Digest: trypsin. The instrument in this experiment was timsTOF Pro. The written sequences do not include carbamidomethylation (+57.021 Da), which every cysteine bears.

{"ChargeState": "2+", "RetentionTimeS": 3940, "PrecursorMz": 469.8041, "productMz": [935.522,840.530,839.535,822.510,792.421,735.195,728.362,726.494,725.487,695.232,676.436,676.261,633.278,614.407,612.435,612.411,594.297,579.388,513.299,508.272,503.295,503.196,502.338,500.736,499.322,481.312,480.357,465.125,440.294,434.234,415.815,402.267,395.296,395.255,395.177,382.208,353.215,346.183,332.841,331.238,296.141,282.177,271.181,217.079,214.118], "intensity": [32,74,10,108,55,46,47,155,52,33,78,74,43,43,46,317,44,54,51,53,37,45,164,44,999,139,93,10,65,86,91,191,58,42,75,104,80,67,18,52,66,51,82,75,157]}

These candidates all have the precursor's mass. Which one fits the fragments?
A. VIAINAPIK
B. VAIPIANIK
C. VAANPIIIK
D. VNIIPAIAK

VNIIPAIAK, option D.

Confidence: 0.99
Fragment ions: 331.24 (y_3) | 402.27 (y_4) | 499.32 (y_5) | 612.41 (y_6) | 725.49 (y_7) | 839.54 (y_8) | 214.12 (b_2) | 440.29 (b_4) | 822.51 (y_8-NH3) | 353.22 (PAIA internal)